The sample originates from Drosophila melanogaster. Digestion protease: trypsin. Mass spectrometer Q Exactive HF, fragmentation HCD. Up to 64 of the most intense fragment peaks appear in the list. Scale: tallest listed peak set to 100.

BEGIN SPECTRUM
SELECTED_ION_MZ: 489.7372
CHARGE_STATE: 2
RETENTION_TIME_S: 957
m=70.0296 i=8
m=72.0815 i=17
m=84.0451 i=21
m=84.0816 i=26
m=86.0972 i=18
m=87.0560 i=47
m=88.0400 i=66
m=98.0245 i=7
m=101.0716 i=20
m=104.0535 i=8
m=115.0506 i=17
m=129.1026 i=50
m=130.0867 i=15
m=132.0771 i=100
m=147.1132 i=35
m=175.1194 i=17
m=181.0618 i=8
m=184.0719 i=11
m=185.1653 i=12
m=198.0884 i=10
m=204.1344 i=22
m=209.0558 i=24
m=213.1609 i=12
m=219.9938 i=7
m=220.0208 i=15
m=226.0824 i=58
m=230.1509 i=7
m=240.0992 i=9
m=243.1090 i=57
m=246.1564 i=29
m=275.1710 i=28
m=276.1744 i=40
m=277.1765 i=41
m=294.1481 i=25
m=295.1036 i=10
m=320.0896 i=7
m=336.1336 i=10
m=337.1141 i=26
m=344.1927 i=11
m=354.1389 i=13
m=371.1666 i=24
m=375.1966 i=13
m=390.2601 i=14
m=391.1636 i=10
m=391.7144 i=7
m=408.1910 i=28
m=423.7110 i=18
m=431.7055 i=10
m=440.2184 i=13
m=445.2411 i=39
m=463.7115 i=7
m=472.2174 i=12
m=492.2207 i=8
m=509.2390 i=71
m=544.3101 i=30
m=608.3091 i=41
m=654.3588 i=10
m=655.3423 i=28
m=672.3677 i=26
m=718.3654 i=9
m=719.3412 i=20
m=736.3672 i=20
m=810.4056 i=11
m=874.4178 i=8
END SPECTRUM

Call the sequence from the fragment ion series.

The precursor is at m/z 489.7372, its charge is 2+, and its neutral mass is 977.460 Da.

The y ladder begins at 19.018 (water plus a proton) and is read from the C-terminus:
y1 147.1132: +128.0954 = K
y2 294.1481: +147.0349 = M(+15.99)
y3 408.1910: +114.0429 = N
y4 509.2390: +101.0480 = T
y5 608.3091: +99.0701 = V
y6 736.3672: +128.0581 = Q
Last y ion to MH+: 242.10 = a gap that fits N + Q (order open)

From the N-terminus, the b series, with one proton (1.007) as its origin:
b2 243.1090: +242.1017 = a gap that fits N + Q (order open)
b3 371.1666: +128.0576 = Q

Result: [gap 242.1017]QVTNM(+15.99)K, incomplete where a mass is shown.

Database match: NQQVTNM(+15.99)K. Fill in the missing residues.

Gap 242.1017 -> NQ (242.102)
Total: 977.460 Da calculated, 977.460 Da from the precursor.

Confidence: 99%
Fragment annotation: imm(V) = 72.0815; imm(Q-NH3) = 84.0451; imm(K-NH3) = 84.0816; a1 = 87.0560; imm(Q) = 101.0716; imm(M) = 104.0535; y1-H2O = 129.1026; y1-NH3 = 130.0867; y1 = 147.1132; b2-NH3 = 226.0824; y2-CH4SO = 230.1509; b2 = 243.1090; y2 = 294.1481; y3-CH4SO = 344.1927; b3-NH3 = 354.1389; b3 = 371.1666; y3-NH3 = 391.1636; y3 = 408.1910; y7-H2O++ = 423.7110; y4-CH4SO = 445.2411; y4 = 509.2390; y5-CH4SO = 544.3101; y5 = 608.3091; y6-CH4SO = 672.3677; y6-NH3 = 719.3412; y6 = 736.3672